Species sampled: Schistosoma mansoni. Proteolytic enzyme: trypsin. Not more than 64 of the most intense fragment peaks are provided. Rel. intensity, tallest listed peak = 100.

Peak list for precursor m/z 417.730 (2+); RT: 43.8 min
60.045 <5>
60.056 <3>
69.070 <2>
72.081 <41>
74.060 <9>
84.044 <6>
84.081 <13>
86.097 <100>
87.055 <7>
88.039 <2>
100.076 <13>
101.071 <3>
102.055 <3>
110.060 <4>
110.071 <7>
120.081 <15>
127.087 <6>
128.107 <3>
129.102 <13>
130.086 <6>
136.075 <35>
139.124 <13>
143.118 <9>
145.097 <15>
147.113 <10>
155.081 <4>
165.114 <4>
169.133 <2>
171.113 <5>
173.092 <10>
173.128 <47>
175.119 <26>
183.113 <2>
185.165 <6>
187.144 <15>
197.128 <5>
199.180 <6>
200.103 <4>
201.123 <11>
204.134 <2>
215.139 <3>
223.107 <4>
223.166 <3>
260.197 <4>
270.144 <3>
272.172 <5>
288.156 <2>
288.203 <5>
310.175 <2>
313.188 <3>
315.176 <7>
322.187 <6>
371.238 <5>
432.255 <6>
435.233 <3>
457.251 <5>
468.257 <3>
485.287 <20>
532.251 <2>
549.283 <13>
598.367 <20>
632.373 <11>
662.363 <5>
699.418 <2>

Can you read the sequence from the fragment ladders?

The uncharged mass of the precursor at m/z 417.730 (2+) is 833.445 Da.

With water plus a proton (19.018) as the starting point, the y ladder from the C-terminus reads:
y1 175.119: +156.101 = R
y2 288.203: +113.084 = L/I
y3 435.233: +147.030 = M(+15.99)
y4 549.283: +114.050 = N
y5 662.363: +113.080 = L/I
MH+ exceeds the last y ion by 172.09, corresponding to possibly A + T (order not shown)

Partial sequence: [172.09]LNM[+15.9949]LR. L stands for leucine or isoleucine, which have the same mass.

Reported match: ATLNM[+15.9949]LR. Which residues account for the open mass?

The gap of 172.09 is AT, calculated 172.085.
Calculated mass 833.443 Da; observed 833.445 Da.

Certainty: 99%
Labelled peaks: 175.119 is y1, 288.203 is y2, 435.233 is y3, 549.283 is y4, 662.363 is y5, 173.092 is b2, 371.238 is y3-CH4SO, 532.251 is y4-NH3, 598.367 is y5-CH4SO, 699.418 is y6-CH4SO, 155.081 is b2-H2O, 145.097 is a2, 74.060 is immonium T, 86.097 is immonium L/I, 87.055 is immonium N